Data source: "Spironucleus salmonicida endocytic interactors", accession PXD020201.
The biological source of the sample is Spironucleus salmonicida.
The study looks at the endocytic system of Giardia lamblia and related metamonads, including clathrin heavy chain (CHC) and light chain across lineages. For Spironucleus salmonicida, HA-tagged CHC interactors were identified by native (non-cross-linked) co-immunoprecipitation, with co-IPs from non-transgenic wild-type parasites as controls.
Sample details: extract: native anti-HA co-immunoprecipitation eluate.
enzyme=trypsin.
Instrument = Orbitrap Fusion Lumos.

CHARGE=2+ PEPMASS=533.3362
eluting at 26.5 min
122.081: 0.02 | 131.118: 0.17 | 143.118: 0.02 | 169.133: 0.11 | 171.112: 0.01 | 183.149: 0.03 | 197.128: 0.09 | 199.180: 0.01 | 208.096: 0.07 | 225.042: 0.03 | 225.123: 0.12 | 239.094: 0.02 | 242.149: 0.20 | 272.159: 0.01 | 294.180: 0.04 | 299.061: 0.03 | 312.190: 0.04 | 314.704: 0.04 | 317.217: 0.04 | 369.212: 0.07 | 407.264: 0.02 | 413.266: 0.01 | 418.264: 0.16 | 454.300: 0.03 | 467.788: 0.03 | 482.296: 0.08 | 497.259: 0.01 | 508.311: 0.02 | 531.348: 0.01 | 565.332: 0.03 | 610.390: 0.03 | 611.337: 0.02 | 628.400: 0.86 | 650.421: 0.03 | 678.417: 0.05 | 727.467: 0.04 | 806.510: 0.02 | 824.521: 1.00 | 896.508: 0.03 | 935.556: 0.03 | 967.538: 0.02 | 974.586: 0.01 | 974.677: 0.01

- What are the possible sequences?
  1. LQPVPITGLK, 99%

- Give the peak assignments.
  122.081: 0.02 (?) | 131.118: 0.17 (?) | 143.118: 0.02 (int. GL-CO) | 169.133: 0.11 (int. PV-CO) | 171.112: 0.01 (int. GL) | 183.149: 0.03 (?) | 197.128: 0.09 (int. PV) | 199.180: 0.01 (?) | 208.096: 0.07 (?) | 225.042: 0.03 (?) | 225.123: 0.12 (b2-NH3) | 239.094: 0.02 (?) | 242.149: 0.20 (b2) | 272.159: 0.01 (int. ITG) | 294.180: 0.04 (int. PVP) | 299.061: 0.03 (?) | 312.190: 0.04 (int. PIT) | 314.704: 0.04 (y6++) | 317.217: 0.04 (y3) | 369.212: 0.07 (int. PITG) | 407.264: 0.02 (int. PVPI) | 413.266: 0.01 (?) | 418.264: 0.16 (y4) | 454.300: 0.03 (?) | 467.788: 0.03 (y9-H2O++) | 482.296: 0.08 (int. PITGL) | 497.259: 0.01 (?) | 508.311: 0.02 (int. PVPIT) | 531.348: 0.01 (y5) | 565.332: 0.03 (int. PVPITG) | 610.390: 0.03 (y6-H2O) | 611.337: 0.02 (?) | 628.400: 0.86 (y6) | 650.421: 0.03 (?) | 678.417: 0.05 (?) | 727.467: 0.04 (y7) | 806.510: 0.02 (y8-H2O) | 824.521: 1.00 (y8) | 896.508: 0.03 (?) | 935.556: 0.03 (y9-NH3) | 967.538: 0.02 (?) | 974.586: 0.01 (?) | 974.677: 0.01 (?)

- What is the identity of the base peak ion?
  The signal at m/z 824.521 is annotated y8: the last 8 residues (PVPITGLK), charge 1+.

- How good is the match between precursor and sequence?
  Calc. m/z 533.3370, error -1.4 ppm.